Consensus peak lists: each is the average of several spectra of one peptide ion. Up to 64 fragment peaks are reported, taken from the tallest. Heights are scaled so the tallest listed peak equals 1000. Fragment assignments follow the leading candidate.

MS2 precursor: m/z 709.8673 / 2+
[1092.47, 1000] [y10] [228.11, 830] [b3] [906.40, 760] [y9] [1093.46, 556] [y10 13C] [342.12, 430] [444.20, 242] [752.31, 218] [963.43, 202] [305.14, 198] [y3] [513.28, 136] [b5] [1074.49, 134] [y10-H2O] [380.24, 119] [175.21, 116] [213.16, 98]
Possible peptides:
1. GLGVWTDTNGLASK | strong
Mods: none | Molecular formula: C62H99N17O21 | Order not shown by the fragments: G1-G3, T6-L11, A12-K14

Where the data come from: Origin (species): Zea mays. Fragmentation = HCD. Fragments were measured at unit resolution, so match them within 0.5 m/z.